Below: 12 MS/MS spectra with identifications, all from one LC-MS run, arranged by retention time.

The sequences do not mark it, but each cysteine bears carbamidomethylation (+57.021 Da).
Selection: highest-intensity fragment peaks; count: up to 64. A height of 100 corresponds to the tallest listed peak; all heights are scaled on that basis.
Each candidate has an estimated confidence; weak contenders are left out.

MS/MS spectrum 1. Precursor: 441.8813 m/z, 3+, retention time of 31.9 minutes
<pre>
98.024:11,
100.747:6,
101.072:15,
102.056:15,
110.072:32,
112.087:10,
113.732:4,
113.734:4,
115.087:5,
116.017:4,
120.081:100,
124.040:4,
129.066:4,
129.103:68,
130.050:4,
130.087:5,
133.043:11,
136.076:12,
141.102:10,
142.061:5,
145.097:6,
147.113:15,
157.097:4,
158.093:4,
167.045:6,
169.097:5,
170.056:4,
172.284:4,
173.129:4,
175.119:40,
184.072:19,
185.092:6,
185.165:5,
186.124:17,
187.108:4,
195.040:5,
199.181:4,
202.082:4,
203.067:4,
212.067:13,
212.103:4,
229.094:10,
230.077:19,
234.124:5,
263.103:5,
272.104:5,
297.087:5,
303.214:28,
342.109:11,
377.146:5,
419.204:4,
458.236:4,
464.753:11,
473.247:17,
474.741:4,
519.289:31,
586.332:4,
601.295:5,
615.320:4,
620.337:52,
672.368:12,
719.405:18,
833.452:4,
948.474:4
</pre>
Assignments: 175.119 y1 | 303.214 y2 | 519.289 y4 | 620.337 y5 | 719.405 y6 | 833.452 y7 | 948.474 y8 | 474.741 y8^2 | 229.094 b2 | 158.093 y1-NH3 | 212.067 b2-NH3 | 202.082 internal-DN-CO | 230.077 internal-DN | 263.103 internal-FD | 377.146 internal-NFD | 102.056 E immonium | 112.087 R-NH3 immonium | 120.081 F immonium
Candidate sequences:
1. NNFDNVTSEKR (99%)
Formula: C54H86N18O21 | Intensity explained: 48% | Bond coverage: 8 of 10 | Observed mass: 1322.622 Da

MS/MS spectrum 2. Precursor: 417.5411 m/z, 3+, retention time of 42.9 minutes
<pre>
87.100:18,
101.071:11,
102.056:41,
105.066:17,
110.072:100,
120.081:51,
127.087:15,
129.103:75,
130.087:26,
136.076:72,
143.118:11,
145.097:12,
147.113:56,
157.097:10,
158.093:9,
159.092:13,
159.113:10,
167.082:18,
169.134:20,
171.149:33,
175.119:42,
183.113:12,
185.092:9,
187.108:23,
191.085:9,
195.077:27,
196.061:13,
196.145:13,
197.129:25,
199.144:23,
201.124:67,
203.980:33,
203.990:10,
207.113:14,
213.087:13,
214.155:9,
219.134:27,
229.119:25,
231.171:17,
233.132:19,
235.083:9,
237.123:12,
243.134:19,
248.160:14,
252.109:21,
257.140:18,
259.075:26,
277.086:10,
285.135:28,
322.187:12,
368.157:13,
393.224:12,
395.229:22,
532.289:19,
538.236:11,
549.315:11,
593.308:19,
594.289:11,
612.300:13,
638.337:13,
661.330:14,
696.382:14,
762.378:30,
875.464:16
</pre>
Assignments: 147.113 y1 | 248.160 y2 | 395.229 y3 | 532.289 y4 | 661.330 y5 | 762.378 y6 | 875.464 y7 | 229.119 b2 | 129.103 y1-H2O | 130.087 y1-NH3 | 201.124 a2 | 368.157 internal-TEH | 102.056 E immonium | 110.072 H immonium | 120.081 F immonium
Candidate sequences:
1. VEM[Oxidation]LTEHFTK (99%)
Formula: C55H87N13O18S | Intensity explained: 40% | Bond coverage: 8 of 9 | Observed mass: 1249.601 Da

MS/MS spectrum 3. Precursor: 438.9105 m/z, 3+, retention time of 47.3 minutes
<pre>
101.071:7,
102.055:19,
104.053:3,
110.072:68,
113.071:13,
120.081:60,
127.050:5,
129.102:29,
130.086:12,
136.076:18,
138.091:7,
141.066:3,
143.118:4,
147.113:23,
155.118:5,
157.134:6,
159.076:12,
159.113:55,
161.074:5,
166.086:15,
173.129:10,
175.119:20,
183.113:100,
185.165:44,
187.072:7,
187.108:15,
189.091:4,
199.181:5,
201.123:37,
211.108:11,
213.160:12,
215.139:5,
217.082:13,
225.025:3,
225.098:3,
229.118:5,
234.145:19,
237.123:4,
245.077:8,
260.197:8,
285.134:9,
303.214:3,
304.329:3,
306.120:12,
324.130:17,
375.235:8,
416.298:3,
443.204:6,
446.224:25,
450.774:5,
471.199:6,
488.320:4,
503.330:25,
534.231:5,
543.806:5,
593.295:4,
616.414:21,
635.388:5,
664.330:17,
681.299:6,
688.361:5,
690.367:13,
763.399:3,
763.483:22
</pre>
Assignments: 147.113 y1 | 303.214 y2 | 416.298 y3 | 503.330 y4 | 616.414 y5 | 763.483 y6 | 450.774 y7^2 | 543.806 y9^2 | 229.118 b2 | 129.102 y1-H2O | 130.086 y1-NH3 | 211.108 b2-H2O | 534.231 b5-H2O | 681.299 b6-H2O | 102.055 a1 | 201.123 a2 | 306.120 internal-GEH-H2O | 324.130 internal-GEH | 471.199 internal-GEHF | 110.072 H immonium | 120.081 F immonium
Candidate sequences:
1. EVGEHFLSIRK (99%)
Formula: C59H95N17O17 | Intensity explained: 42% | Bond coverage: 8 of 10 | Observed mass: 1313.710 Da

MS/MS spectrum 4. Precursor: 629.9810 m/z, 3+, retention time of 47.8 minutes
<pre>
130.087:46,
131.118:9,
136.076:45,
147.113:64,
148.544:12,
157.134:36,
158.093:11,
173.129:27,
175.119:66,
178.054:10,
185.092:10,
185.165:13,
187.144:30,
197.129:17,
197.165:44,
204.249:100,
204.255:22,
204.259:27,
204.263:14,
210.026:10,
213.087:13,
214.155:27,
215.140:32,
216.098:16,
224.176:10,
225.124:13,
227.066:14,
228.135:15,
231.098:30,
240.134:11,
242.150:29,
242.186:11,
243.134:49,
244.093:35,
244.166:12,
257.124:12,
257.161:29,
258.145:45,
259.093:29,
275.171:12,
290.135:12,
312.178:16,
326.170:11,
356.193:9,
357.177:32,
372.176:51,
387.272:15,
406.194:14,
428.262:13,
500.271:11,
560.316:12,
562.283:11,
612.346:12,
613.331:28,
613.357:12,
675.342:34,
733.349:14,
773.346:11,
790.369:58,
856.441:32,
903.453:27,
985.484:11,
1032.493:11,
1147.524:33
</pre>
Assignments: 147.113 y1 | 275.171 y2 | 560.316 y4 | 675.342 y5 | 790.369 y6 | 903.453 y7 | 1032.493 y8 | 1147.524 y9 | 242.186 b2 | 500.271 b4 | 613.357 b5 | 856.441 b7 | 985.484 b8 | 130.087 y1-NH3 | 257.161 y2-H2O | 258.145 y2-NH3 | 773.346 y6-NH3 | 224.176 b2-H2O | 357.177 internal-LQD | 372.176 internal-IEE
Candidate sequences:
1. KIEELQDELDDREQK (99%)
Formula: C78H130N22O32 | Intensity explained: 36% | Bond coverage: 11 of 14 | Observed mass: 1886.921 Da

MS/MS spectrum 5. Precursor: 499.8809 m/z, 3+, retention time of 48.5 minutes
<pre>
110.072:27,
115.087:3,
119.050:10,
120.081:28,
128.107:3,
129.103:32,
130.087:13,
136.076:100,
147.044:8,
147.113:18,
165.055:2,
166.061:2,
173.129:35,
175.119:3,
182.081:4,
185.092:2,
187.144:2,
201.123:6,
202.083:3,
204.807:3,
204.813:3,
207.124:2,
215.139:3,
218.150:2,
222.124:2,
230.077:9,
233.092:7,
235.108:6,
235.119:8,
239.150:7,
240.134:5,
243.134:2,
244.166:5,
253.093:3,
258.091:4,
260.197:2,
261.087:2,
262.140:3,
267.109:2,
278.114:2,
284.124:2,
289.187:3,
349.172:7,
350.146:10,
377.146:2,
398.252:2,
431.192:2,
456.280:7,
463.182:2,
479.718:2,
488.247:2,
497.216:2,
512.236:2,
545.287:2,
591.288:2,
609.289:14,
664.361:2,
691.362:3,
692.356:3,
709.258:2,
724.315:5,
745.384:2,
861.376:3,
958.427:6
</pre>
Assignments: 147.113 y1 | 262.140 y2 | 349.172 y3 | 512.236 y4 | 609.289 y5 | 724.315 y6 | 861.376 y7 | 431.192 y7^2 | 958.427 y8 | 479.718 y8^2 | 278.114 b2 | 129.103 y1-H2O | 130.087 y1-NH3 | 261.087 b2-NH3 | 202.083 internal-ND-CO | 207.124 internal-PH-CO | 230.077 internal-ND | 235.119 internal-PH | 253.093 internal-HD | 350.146 internal-PHD | 377.146 internal-NDF | 463.182 internal-DPYS | 497.216 internal-DFPH | 110.072 H immonium | 120.081 F immonium | 136.076 Y immonium
Candidate sequences:
1. YNDFPHDPYSDK (99%)
Formula: C68H88N16O23 | Intensity explained: 65% | Bond coverage: 9 of 11 | Observed mass: 1496.621 Da

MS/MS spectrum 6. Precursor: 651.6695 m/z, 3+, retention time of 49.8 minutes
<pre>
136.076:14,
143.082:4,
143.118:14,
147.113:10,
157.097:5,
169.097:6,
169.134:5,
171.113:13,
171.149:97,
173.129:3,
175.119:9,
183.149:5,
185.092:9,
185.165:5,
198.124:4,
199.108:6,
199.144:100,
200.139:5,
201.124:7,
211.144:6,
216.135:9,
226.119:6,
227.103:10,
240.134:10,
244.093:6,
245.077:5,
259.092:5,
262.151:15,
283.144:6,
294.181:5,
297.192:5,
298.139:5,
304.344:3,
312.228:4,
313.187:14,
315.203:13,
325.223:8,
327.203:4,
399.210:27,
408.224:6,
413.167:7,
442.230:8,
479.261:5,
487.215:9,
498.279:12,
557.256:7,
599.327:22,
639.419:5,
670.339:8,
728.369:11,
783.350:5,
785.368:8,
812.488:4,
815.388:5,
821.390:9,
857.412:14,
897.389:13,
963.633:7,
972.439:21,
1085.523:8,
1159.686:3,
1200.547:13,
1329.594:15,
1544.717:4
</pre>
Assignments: 175.119 y1 | 262.151 y2 | 399.210 y3 | 498.279 y4 | 599.327 y5 | 728.369 y6 | 857.412 y7 | 972.439 y8 | 1085.523 y9 | 1200.547 y10 | 1329.594 y11 | 1544.717 y13 | 821.390 y14^2 | 199.144 b2 | 312.228 b3 | 171.149 a2 | 157.097 internal-PS-CO | 173.129 internal-TV-CO | 183.149 internal-LP-CO | 185.092 internal-PS | 198.124 internal-SK-H2O | 201.124 internal-TV | 211.144 internal-LP | 216.135 internal-SK | 245.077 internal-ED | 259.092 internal-EE | 313.187 internal-PSK | 442.230 internal-PSKE | 557.256 internal-PSKED | 670.339 internal-PSKEDI
Candidate sequences:
1. VVLPSKEDIDEETVHSR (99%)
Formula: C83H137N23O31 | Intensity explained: 67% | Bond coverage: 14 of 16 | Observed mass: 1951.987 Da

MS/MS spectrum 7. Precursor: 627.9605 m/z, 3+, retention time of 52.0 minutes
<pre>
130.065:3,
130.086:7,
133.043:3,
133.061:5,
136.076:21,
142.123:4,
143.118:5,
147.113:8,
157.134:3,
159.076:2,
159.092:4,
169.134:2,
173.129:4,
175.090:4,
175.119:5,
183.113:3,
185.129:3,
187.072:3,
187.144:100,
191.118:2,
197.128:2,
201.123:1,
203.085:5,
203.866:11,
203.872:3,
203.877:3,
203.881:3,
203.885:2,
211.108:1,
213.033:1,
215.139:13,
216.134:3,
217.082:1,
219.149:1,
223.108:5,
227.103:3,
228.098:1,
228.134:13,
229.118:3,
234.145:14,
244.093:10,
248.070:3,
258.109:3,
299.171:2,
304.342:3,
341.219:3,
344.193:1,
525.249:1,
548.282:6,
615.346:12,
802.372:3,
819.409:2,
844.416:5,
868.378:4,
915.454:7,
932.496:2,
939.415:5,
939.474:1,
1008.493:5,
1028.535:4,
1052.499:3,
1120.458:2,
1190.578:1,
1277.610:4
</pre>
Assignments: 147.113 y1 | 234.145 y2 | 548.282 y4 | 819.409 y6 | 932.496 y7 | 1190.578 y9 | 1277.610 y10 | 215.139 b2 | 868.378 b14^2 | 130.086 y1-NH3 | 216.134 y2-H2O | 344.193 y3-H2O | 197.128 b2-H2O | 187.144 a2 | 201.123 internal-ID-CO | 217.082 internal-SE | 229.118 internal-ID | 244.093 internal-DQ | 159.092 W immonium
Candidate sequences:
1. TIDQM[Oxidation]SEEIRDWQSK (99%)
Formula: C78H124N22O30S | Intensity explained: 50% | Bond coverage: 8 of 14 | Observed mass: 1880.860 Da

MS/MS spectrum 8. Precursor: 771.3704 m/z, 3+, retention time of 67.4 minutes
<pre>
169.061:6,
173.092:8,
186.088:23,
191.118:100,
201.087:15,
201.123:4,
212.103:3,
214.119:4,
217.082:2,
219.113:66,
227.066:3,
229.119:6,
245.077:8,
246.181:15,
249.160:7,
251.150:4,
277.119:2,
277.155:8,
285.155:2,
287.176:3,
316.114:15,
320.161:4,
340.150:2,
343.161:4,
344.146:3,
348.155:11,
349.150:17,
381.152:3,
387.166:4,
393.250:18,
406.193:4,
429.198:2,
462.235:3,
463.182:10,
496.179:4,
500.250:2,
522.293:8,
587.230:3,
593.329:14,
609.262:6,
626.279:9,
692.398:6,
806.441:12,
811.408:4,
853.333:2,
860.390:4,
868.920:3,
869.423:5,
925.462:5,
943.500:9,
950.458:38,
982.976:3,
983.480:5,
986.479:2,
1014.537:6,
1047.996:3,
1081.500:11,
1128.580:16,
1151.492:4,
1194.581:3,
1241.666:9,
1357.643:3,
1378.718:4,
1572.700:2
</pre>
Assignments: 246.181 y2 | 393.250 y3 | 522.293 y4 | 593.329 y5 | 692.398 y6 | 806.441 y7 | 943.500 y8 | 1014.537 y9 | 1128.580 y10 | 1241.666 y11 | 1378.718 y12 | 811.408 y14^2 | 868.920 y15^2 | 925.462 y16^2 | 982.976 y17^2 | 219.113 b2 | 348.155 b3 | 463.182 b4 | 860.390 b15^2 | 191.118 a2 | 320.161 a3 | 173.092 internal-AE-CO | 186.088 internal-NA | 201.087 internal-AE | 201.123 internal-DL-CO | 214.119 internal-NV | 217.082 internal-ED-CO | 227.066 internal-ED-H2O | 229.119 internal-DL | 245.077 internal-ED | 251.150 internal-HL | 277.119 internal-EF | 285.155 internal-NVA | 316.114 internal-AED | 343.161 internal-LDN | 344.146 internal-DLD | 381.152 internal-NEH | 429.198 internal-AEDL | 496.179 internal-DNEH | 869.423 y15^2 isotope | 983.480 y17^2 isotope
Candidate sequences:
1. FAEDLDNEHLNAHNVAEFVK (99%)
Formula: C102H150N28O34 | Intensity explained: 76% | Bond coverage: 16 of 19 | Observed mass: 2311.089 Da

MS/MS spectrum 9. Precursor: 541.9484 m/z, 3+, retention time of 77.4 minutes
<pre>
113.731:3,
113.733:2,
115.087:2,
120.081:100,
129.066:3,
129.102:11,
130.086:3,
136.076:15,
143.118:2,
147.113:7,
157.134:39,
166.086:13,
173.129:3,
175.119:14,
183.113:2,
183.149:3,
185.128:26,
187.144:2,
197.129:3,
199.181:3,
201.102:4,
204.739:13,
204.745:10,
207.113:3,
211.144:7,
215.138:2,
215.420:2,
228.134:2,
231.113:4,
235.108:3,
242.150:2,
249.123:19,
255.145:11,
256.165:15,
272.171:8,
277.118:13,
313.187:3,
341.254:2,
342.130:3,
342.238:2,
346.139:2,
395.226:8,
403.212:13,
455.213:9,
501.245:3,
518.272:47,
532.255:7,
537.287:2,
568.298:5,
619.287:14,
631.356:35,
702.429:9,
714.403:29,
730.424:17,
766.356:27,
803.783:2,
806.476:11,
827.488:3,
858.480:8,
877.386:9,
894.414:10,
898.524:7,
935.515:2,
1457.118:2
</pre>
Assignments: 175.119 y1 | 272.171 y2 | 403.212 y3 | 532.255 y4 | 619.287 y5 | 766.356 y6 | 894.414 y7 | 518.272 b4 | 631.356 b5 | 730.424 b6 | 858.480 b7 | 255.145 y2-NH3 | 877.386 y7-NH3 | 501.245 b4-NH3 | 702.429 a6 | 207.113 internal-FS-CO | 228.134 internal-VQ | 235.108 internal-FS | 120.081 F immonium
Candidate sequences:
1. RFVDIVQFSEMPR (99%)
Formula: C73H114N20O20S | Intensity explained: 51% | Bond coverage: 9 of 12 | Observed mass: 1622.823 Da

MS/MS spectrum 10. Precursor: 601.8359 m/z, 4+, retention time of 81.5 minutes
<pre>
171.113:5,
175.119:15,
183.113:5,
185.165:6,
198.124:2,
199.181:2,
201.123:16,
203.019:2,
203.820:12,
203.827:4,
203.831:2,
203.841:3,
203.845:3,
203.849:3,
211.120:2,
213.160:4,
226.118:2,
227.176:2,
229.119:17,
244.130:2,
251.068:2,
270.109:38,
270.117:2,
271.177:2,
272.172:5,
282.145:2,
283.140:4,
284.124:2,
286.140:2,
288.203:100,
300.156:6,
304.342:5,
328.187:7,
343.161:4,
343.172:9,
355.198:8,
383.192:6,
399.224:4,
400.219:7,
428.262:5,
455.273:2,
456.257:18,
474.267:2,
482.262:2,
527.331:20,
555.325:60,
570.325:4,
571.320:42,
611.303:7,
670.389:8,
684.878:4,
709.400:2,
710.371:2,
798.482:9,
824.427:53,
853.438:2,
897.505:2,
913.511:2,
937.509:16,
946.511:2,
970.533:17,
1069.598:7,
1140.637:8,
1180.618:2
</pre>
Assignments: 175.119 y1 | 288.203 y2 | 474.267 y4 | 571.320 y5 | 670.389 y6 | 798.482 y7 | 913.511 y8 | 970.533 y9 | 1069.598 y10 | 1140.637 y11 | 684.878 y13^2 | 343.172 b3 | 456.257 b4 | 555.325 b5 | 709.400 b7 | 824.427 b8 | 937.509 b9 | 271.177 y2-NH3 | 211.120 b2-NH3 | 428.262 a4 | 527.331 a5 | 171.113 internal-VA | 185.165 internal-LV-CO | 201.123 internal-DL-CO | 213.160 internal-LV | 229.119 internal-DL | 244.130 internal-DK | 270.109 internal-PGD | 282.145 internal-EVA-H2O | 284.124 internal-PAD | 286.140 internal-GDI | 300.156 internal-EVA | 328.187 internal-DLV | 343.161 internal-AVGD | 383.192 internal-PGDI | 399.224 internal-VEVA | 400.219 internal-VGDK | 482.262 internal-PGDIV | 611.303 internal-PGDIVE
Candidate sequences:
1. ARDLVPGDIVEVAVGDKVPADIR (99%)
Formula: C105H178N30O34 | Intensity explained: 86% | Bond coverage: 17 of 22 | Observed mass: 2403.314 Da

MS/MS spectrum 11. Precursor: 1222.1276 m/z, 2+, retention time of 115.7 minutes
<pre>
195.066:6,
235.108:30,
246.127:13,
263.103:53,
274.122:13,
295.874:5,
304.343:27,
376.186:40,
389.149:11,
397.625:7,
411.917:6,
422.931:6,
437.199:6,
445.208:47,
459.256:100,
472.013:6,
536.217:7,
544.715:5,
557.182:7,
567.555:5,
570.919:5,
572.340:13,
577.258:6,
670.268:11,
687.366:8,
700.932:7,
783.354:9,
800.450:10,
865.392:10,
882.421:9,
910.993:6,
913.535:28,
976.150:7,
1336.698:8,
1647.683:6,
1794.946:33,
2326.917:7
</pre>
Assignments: 459.256 y4 | 572.340 y5 | 687.366 y6 | 800.450 y7 | 913.535 y8 | 1794.946 y16 | 263.103 b2 | 376.186 b3 | 536.217 b4 | 235.108 a2 | 246.127 internal-IC-CO | 274.122 internal-IC | 557.182 internal-PDDDN | 670.268 internal-PDDDNL
Candidate sequences:
1. DFICLPDDDNLLVILDIPSQK (90%)
Formula: C109H175N25O36S | Intensity explained: 63% | Bond coverage: 9 of 20 | Observed mass: 2442.241 Da

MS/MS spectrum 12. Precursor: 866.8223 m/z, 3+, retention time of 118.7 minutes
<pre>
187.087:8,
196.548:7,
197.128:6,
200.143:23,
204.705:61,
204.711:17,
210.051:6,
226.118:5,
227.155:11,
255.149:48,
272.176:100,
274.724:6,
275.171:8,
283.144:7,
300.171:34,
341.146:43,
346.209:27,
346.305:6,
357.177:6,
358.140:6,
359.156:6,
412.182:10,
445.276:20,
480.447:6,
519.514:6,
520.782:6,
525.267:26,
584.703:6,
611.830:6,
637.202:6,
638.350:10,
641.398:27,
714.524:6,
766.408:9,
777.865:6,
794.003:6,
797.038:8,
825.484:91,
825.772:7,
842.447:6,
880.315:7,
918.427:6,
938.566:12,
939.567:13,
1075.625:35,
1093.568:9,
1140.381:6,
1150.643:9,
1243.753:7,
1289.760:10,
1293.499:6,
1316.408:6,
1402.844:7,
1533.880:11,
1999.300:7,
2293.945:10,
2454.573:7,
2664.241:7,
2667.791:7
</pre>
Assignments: 275.171 y2 | 346.209 y3 | 445.276 y4 | 641.398 y6 | 825.484 y8 | 938.566 y9 | 1075.625 y10 | 1289.760 y12 | 1402.844 y13 | 1533.880 y14 | 300.171 b2 | 272.176 a2 | 197.128 internal-PV | 226.118 internal-PAG | 341.146 internal-PAGD | 357.177 internal-GDAL | 412.182 internal-PAGDA | 525.267 internal-PAGDAL | 939.567 y9 isotope
Candidate sequences:
1. WLPAGDALLQMITIHLPSPVVAQK (90%)
Formula: C121H196N30O31S | Intensity explained: 55% | Bond coverage: 11 of 23 | Observed mass: 2597.445 Da

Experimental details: Digestion of the proteins employed trypsin. These spectra were measured on Q Exactive.